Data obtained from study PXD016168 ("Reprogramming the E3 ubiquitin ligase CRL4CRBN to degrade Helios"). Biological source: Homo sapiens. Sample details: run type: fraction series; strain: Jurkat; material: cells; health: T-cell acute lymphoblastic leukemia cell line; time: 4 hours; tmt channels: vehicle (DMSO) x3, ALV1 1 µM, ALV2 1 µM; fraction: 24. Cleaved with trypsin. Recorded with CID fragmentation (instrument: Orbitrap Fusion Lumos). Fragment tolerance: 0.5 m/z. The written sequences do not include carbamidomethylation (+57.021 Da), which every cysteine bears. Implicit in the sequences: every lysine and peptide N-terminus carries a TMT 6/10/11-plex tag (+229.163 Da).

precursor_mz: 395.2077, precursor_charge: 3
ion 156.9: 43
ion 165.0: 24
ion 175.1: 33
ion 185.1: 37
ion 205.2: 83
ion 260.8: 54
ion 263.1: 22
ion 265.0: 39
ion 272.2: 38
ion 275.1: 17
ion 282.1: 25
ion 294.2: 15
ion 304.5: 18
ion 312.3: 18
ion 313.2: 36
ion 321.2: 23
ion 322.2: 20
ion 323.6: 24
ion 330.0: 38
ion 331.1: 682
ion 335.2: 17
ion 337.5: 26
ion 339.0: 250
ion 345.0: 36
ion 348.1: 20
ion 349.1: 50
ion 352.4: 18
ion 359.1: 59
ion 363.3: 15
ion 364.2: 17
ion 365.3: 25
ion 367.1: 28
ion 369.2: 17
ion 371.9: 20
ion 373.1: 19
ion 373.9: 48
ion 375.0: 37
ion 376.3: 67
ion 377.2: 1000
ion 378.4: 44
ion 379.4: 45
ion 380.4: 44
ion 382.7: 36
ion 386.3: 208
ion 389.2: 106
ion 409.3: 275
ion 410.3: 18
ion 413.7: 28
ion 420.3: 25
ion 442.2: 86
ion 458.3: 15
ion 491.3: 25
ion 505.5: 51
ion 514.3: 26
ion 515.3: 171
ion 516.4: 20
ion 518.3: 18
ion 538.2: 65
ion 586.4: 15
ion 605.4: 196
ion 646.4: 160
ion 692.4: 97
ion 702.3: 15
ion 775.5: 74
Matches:
1) DLGMEPHR	firm, 99%
Formula: C47[13C]4H83N14[15N]O15S
Calculated mass: 1182.6018 Da
Matched intensity: 22%
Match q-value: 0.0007
Neutral mass: 1182.601 Da
Residues whose order the peaks leave open: L2-G3, P6-H7
Assignments:
* 175.1 = y(1)
* 205.2 = y(3)++
* 389.2 = prec-H2O+++
* 409.3 = y(3)
* 410.3 = y(3) M+1
* 420.3 = y(7)++
* 505.5 = b(7)++
* 515.3 = b(3)
* 516.4 = b(3) M+1
* 538.2 = y(4)
* 646.4 = b(4)
* 775.5 = b(5)